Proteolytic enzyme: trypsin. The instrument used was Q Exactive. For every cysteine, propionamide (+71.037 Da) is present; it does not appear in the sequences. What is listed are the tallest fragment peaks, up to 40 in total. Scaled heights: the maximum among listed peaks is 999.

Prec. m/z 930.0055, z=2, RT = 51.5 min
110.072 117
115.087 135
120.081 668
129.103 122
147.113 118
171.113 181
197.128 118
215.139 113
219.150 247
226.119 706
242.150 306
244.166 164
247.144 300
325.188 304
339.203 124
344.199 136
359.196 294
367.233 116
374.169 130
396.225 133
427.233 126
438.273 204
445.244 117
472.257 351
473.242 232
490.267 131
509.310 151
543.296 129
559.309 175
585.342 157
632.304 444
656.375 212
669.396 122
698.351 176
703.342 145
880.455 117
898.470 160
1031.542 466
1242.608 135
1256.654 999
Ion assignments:
1256.654 → y11
226.119 → int(PQ)
120.081 → Imm-F
1031.542 → y9
472.257 → b5-H2O
242.150 → b3
247.144 → int(FV)
359.196 → y3
219.150 → int(FV-CO)
473.242 → int(PEFV)
171.113 → b2
698.351 → int(PQPEFV)
559.309 → y5
585.342 → b6-H2O
490.267 → b5
374.169 → int(PEF)
339.203 → int(LPQ)
129.103 → y1-H2O
147.113 → y1
197.128 → int(TL-H2O)
215.139 → int(TL)
Peptide candidates:
#1 LGAFTLPQPEFVSLPDK - secure, 99%
Mods: none
Formula: C88H135N19O25
Monoisotopic mass: 1857.9877 Da
Intensity explained: 66%
Observed mass: 1857.996 Da